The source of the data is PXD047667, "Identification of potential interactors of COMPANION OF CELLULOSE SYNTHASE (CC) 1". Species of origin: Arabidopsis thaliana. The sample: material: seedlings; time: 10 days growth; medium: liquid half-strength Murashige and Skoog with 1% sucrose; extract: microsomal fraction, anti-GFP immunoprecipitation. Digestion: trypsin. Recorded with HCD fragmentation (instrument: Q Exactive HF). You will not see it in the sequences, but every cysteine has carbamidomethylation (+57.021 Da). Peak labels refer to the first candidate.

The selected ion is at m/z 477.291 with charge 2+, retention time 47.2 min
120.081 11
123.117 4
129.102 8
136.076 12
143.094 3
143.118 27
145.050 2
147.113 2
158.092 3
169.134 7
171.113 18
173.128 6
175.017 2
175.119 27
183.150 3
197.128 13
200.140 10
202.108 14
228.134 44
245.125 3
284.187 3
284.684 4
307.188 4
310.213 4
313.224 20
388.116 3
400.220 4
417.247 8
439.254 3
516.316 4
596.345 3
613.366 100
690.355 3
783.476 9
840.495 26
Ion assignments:
m/z 143.118: a2
m/z 158.092: y1-NH3
m/z 169.134: internal PV-CO
m/z 171.113: b2
m/z 175.119: y1
m/z 197.128: internal PV
m/z 200.140: a3
m/z 228.134: b3
m/z 307.188: y5^2
m/z 310.213: internal IPV
m/z 400.220: y3-NH3
m/z 417.247: y3
m/z 439.254: internal PVIE
m/z 516.316: y4
m/z 596.345: y5-NH3
m/z 613.366: y5
m/z 783.476: y7
m/z 840.495: y8
Ranked matches:
1. IGGIPVIER [confident]
Modified residues: none
Formula: C43H76N12O12
Monoisotopic mass: 952.5706 Da
Explained intensity: 75%
Cleavages seen: 7 of 8
Neutral mass: 952.567 Da
Order not fixed by the main ion series: I7-E8